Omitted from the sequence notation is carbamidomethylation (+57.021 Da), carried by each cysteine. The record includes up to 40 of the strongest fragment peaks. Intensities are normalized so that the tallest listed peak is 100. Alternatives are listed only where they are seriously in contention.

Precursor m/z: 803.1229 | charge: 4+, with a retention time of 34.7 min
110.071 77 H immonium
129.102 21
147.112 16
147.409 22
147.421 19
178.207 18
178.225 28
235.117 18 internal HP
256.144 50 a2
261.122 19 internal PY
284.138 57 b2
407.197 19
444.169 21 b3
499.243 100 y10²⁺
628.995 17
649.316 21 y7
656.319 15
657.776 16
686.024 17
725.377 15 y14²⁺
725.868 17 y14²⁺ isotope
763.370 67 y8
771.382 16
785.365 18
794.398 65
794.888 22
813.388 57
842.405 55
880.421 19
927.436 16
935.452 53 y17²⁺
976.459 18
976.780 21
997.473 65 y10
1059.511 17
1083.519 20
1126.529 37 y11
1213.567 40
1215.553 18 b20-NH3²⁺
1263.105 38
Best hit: PWCQNPYVSAHPYCPLIEPHNTSTAGGR, 0.90
PTMs: only the fixed ones
Chemical formula: C141H205N41O42S2
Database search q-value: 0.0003
Specificity: one end was not made by the enzyme
Order not fixed by the main ion series: P1-W2, Q4-H11, P12-C14, P15-I17, P19-H20, T22-R28

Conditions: Recorded for this sample: run type: standard; material: synthetic tryptic peptide pool. Tandem mass spectra were obtained on Orbitrap Fusion ETD by means of HCD fragmentation. Sample: chemically synthesised peptides.